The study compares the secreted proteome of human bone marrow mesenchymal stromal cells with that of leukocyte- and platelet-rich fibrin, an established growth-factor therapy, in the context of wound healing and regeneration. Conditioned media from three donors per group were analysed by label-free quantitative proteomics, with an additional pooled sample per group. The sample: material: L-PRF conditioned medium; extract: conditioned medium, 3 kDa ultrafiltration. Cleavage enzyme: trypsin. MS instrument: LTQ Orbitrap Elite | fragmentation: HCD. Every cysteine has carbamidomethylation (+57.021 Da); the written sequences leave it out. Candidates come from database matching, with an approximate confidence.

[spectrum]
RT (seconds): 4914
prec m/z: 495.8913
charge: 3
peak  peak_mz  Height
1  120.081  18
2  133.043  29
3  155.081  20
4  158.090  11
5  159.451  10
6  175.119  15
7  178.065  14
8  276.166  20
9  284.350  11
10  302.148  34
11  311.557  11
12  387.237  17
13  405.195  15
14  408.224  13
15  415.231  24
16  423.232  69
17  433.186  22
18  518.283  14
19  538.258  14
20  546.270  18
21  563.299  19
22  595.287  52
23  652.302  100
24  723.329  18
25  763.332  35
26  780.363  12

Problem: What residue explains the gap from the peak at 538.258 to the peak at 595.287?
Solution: Gap: 57.029 | Match: glycine (G) | Residue mass: 57.021

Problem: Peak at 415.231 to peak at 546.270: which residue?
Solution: gap=131.039; residue=methionine (M); residue mass=131.040

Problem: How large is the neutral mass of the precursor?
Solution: A neutral mass of 1484.652 Da follows from (m/z − 1.00728) × 3.

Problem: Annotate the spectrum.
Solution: y1 (175.119); y2 (276.166); y3 (423.232); y4 (538.258); y5 (595.287); y6 (652.302); y7 (780.363); b4 (415.231); b5 (546.270); y1-NH3 (158.090); y7-NH3 (763.332); a4 (387.237); int PG (155.081); int PGF (302.148); int PGFM (433.186); F immonium (120.081); C(cam) immonium (133.043)

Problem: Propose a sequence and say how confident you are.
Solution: IPGFMCQGGDFTR
Confidence: confident

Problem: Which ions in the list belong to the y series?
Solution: y1, y2, y3, y4, y5, y6 and y7.

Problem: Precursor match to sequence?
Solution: The theoretical value, m/z 495.8920, yields a relative error of -1.3 ppm.